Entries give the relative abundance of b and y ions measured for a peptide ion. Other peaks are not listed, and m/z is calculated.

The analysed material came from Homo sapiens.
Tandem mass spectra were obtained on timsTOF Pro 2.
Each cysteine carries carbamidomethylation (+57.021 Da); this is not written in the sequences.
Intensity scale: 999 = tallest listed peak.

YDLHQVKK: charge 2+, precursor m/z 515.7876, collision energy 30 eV
{275.21, 444} = y2
{279.10, 983} = b2
{374.28, 174} = y3
{529.24, 174} = b4
{639.39, 793} = y5
{657.30, 159} = b5
{752.48, 159} = y6
{867.50, 999} = y7

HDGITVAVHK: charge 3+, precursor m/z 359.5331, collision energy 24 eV
{284.17, 999} = y2
{310.11, 262} = b3
{423.20, 121} = b4
{524.25, 626} = b5
{553.35, 212} = y5

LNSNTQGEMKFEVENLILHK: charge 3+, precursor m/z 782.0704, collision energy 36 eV
{228.13, 797} = b2
{284.17, 394} = y2
{315.17, 313} = b3
{397.26, 293} = y3
{510.34, 222} = y4
{530.26, 515} = b5
{547.81, 474} = y9 2+
{621.35, 464} = y10 2+
{623.42, 111} = y5
{685.40, 101} = y11 2+
{737.47, 616} = y6
{750.92, 999} = y12 2+
{843.95, 575} = y14 2+
{844.38, 121} = b8
{866.51, 414} = y7
{907.98, 212} = y15 2+
{958.50, 474} = y16 2+
{965.58, 726} = y8
{1015.52, 666} = y17 2+
{1059.04, 262} = y18 2+
{1094.62, 444} = y9
{1099.55, 434} = b19 2+
{1116.06, 444} = y19 2+
{1241.69, 282} = y10
{1500.82, 101} = y12
{1686.89, 101} = y14

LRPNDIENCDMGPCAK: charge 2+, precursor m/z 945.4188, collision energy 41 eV
{475.23, 806} = y4
{596.32, 806} = b5
{663.30, 491} = y6
{709.40, 964} = b6
{778.32, 210} = y7
{838.44, 210} = b7
{1112.52, 999} = b9
{1227.54, 911} = b10
{1294.52, 561} = y11
{1358.58, 210} = b11

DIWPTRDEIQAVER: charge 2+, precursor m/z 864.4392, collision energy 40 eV
{715.41, 149} = y6
{844.45, 896} = y7
{1013.47, 700} = b8
{1115.58, 264} = y9
{1126.55, 999} = b9
{1325.65, 126} = b11
{1553.76, 287} = b13

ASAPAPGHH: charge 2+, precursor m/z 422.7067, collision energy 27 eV
{156.08, 917} = y1
{293.14, 474} = y2
{350.16, 639} = y3
{447.21, 999} = y4
{518.25, 773} = y5
{615.30, 773} = y6
{773.37, 247} = y8

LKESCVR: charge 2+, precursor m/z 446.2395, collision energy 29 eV
{242.19, 97} = b2
{274.19, 171} = y2
{371.23, 300} = b3
{458.26, 81} = b4
{521.25, 227} = y4
{650.29, 999} = y5
{778.39, 747} = y6